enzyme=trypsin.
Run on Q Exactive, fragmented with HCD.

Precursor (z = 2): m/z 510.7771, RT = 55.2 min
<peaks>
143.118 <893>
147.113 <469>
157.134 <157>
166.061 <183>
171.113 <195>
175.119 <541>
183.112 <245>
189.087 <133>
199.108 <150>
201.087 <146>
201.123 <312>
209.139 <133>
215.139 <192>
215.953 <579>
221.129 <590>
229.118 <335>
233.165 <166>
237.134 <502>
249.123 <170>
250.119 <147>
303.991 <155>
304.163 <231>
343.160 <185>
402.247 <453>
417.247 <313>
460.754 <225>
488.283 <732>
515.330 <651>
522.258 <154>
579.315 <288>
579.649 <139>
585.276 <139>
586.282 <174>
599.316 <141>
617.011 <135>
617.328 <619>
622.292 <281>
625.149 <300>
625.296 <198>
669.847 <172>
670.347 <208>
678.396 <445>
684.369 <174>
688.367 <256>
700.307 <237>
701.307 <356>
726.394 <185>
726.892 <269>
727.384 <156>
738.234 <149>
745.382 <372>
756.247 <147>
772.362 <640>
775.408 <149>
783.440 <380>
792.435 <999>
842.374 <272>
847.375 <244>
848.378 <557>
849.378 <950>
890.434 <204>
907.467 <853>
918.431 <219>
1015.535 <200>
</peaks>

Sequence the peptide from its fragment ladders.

Precursor m/z 510.7771, charge 2+, neutral mass 1019.540 Da.

Series: y; read from: C-terminus; start: water plus a proton (19.018):
y1 175.119: +156.101 = R
y3 402.247: +227.128 = a gap that may be A + R, or L/I + N, or Q + V (this step gives no order)
y4 515.330: +113.083 = L/I
y5 678.396: +163.066 = Y
y6 792.435: +114.039 = N
y7 907.467: +115.032 = D
The whole peptide (MH+) lies 113.08 above the last y ion, matching L/I

b ions in order from the N-terminus, measured from a proton (1.007):
b2 229.118: +228.111 = a gap that may be D + L/I, or E + V, or M + P (this step gives no order)
b3 343.160: +114.042 = N

Sequence with mass gaps: LDNYL(227.128 Da)R. L stands for leucine or isoleucine, which have the same mass.

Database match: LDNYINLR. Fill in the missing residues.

The gap of 227.128 is NL, calculated 227.127.
The whole peptide comes to 1019.540 Da, against 1019.540 measured.

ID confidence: 0.99
Peaks accounted for: 175.119 [y1], 201.123 [a2], 229.118 [b2], 343.160 [b3], 402.247 [y3], 515.330 [y4], 678.396 [y5], 775.408 [y6-17], 792.435 [y6], 890.434 [y7-17], 907.467 [y7]